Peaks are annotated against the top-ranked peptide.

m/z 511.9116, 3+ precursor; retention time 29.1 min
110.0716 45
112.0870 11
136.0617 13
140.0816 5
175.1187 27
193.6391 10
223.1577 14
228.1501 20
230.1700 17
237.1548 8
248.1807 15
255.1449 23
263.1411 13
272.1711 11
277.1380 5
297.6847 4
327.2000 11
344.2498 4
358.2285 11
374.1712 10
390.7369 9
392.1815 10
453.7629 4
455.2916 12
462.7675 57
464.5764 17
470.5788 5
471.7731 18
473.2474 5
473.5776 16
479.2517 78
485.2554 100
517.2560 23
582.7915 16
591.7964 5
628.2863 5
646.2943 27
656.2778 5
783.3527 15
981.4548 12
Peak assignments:
- y1, 175.1187
- y2, 272.1711
- y4, 517.2560
- y5, 646.2943
- y6, 783.3527
- y6²⁺, 392.1815
- y8, 981.4548
- b1²⁺, 193.6391
- b2²⁺, 277.1380
- y2-NH3, 255.1449
- y5-H2O, 628.2863
- b2-H3PO4, 455.2916
- b2-H3PO4²⁺, 228.1501
- b4-H3PO4²⁺, 327.2000
- b8-H3PO4²⁺, 582.7915
- p-H3PO4³⁺, 479.2517
- Imm-H, 110.0716
- Imm-R-NH3, 112.0870
- cleaved tag, 230.1700
What it could be:
1. (+229.16)-RS(+79.97)PTHEMNPR | 0.99
Modifications: a TMT 6/10/11-plex tag on the N-terminus and phosphorylation on S2 | Calculated monoisotopic mass: 1532.7122 Da | Precursor error: +0.5 ppm | Explained intensity: 53% | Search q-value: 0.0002 | Organism: Mus musculus | Measured neutral mass: 1532.713 Da

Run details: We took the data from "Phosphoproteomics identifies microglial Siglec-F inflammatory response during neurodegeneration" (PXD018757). The sample material stems from Mus musculus. Experimental condition: method: TMT labelled, phosphopeptide enrichment, LC-MS/MS. The protease here was trypsin. Frag. method: HCD.